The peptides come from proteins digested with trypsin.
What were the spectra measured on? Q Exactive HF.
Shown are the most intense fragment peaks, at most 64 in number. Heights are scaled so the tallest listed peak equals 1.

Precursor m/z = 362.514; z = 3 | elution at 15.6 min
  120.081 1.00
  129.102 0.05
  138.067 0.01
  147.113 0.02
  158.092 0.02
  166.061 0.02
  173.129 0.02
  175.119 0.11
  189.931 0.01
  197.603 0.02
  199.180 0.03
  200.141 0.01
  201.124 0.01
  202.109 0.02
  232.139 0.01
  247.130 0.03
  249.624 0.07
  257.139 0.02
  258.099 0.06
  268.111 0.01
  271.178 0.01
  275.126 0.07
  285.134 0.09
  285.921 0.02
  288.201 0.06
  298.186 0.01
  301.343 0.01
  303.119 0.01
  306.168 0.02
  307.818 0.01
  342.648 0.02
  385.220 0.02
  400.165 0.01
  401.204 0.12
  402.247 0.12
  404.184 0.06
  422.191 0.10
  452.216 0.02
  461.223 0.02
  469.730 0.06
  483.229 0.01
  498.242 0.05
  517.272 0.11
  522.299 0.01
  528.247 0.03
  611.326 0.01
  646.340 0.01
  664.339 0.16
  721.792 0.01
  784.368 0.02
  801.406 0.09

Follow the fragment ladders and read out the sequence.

Precursor: m/z 362.514; charge: 3+; neutral mass: 1084.520 Da.

Reading the y ions from the C-terminus, with water plus a proton (19.018) as the start:
y1 175.119: +156.101 = R
y2 288.201: +113.082 = L/I
y3 402.247: +114.046 = N
y4 517.272: +115.025 = D
y5 664.339: +147.067 = F
y6 801.406: +137.067 = H
Last y ion to MH+: 284.12 = possibly F + H (order not shown)

b series, read from the N-terminus, starting from a proton (1.007):
b2 285.134: +284.127 = possibly F + H (order not shown)
b3 422.191: +137.057 = H

What the steps support is [gap 284.127]HFDNLR; they leave the rest open. L stands for leucine or isoleucine, which have the same mass.

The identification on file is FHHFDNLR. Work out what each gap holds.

The gap of 284.127 is FH, calculated 284.127.
Whole peptide: calculated 1084.520 Da, measured 1084.520.

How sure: 0.99
Assigned peaks:
120.081  immonium F
158.092  y1-17
175.119  y1
247.130  HH-28 internal
257.139  a2
271.178  y2-17
275.126  HH internal
285.134  b2
288.201  y2
342.648  b5^2+
385.220  y3-17
401.204  y6^2+
402.247  y3
404.184  b3-18
422.191  b3
461.223  y7-17^2+
469.730  y7^2+
517.272  y4
646.340  y5-18
664.339  y5
784.368  y6-17
801.406  y6